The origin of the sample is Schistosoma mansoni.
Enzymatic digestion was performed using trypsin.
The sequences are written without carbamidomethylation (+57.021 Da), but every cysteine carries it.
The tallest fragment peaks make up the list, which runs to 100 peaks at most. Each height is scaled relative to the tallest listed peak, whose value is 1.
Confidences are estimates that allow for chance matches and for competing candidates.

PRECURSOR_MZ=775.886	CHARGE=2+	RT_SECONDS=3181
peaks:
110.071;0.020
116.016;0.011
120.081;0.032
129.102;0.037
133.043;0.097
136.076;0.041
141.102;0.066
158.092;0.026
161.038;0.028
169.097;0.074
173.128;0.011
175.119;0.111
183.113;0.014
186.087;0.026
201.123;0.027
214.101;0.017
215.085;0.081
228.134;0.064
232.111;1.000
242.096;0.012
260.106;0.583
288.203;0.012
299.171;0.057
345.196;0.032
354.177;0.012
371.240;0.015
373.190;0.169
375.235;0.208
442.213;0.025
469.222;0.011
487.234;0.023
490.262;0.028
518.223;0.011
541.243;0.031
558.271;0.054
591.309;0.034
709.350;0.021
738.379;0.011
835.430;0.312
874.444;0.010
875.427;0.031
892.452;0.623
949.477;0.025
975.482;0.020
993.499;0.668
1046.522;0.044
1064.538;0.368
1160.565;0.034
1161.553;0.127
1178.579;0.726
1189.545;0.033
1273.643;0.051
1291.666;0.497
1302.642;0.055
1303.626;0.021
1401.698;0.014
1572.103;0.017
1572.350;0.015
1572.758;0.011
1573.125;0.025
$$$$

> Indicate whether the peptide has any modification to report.
No.

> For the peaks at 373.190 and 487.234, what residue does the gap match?
That is a gap of 114.044, so it matches asparagine (N) (residue mass 114.043).

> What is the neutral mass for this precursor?
The expression (m/z − 1.00728) × 2 evaluates to 1549.757 Da.

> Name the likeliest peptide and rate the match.
CVINATGPFTDSIR (confidence 0.99)

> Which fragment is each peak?
232.111	a2+
1178.579	y11+
993.499	y9+
892.452	y8+
260.106	b2+
1291.666	y12+
1064.538	y10+
835.430	y7+
375.235	y3+
373.190	b3+
1161.553	y11-NH3+
175.119	y1+
133.043	a1+
228.134	IN internal
299.171	INA internal
558.271	b5+
1273.643	y12-H2O+
1046.522	y10-H2O+
1160.565	y11-H2O+
591.309	y5+
345.196	a3+
120.081	imm F
875.427	y8-NH3+
541.243	b5-NH3+
490.262	y4+
201.123	SI internal
158.092	y1-NH3+
186.087	NA internal
487.234	b4+
975.482	y9-H2O+
183.113	SI-H2O internal
288.203	y2+
242.096	b2-H2O+
469.222	b4-H2O+
738.379	y6+
173.128	SI-CO internal
874.444	y8-H2O+

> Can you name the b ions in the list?
b2, b3, b4 and b5.